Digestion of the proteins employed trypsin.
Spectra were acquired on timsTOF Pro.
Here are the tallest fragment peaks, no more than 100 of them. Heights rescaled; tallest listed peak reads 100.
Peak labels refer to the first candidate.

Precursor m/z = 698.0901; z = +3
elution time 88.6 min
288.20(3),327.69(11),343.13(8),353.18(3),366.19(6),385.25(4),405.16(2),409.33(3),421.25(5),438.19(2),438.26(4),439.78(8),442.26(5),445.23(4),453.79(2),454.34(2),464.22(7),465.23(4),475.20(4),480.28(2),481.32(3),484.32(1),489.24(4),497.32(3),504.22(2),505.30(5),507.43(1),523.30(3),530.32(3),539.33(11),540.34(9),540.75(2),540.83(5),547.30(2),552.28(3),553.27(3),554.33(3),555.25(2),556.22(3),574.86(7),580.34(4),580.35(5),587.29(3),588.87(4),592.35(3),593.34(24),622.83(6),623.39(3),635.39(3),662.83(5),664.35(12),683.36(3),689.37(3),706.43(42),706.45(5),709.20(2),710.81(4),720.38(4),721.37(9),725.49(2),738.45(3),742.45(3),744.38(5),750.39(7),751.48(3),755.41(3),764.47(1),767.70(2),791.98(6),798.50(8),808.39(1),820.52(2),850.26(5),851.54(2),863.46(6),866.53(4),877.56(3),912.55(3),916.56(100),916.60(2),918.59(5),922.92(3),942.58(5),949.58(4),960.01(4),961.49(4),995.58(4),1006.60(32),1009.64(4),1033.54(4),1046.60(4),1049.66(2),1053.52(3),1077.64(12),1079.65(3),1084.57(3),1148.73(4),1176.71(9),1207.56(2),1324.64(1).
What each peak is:
m/z 288.20: y2
m/z 480.28: b4-NH3
m/z 497.32: b4
m/z 530.32: b10-H2O++
m/z 539.33: b10++
m/z 580.35: b11-NH3++
m/z 593.34: y5
m/z 706.43: y6
m/z 877.56: b8
m/z 916.56: y8
m/z 1006.60: b9
m/z 1077.64: b10
m/z 1176.71: b11
Match: INLRPILGEAVPILASFLR
ID confidence: good
Modifications: none | Chemical formula: C98H166N26O24 | Calculated mass: 2091.2568 Da | Precursor mass error: -4.0 ppm | Intensity explained: 42% | Cleavages seen: 8 of 18 | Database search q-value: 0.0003 | Observed mass: 2091.248 Da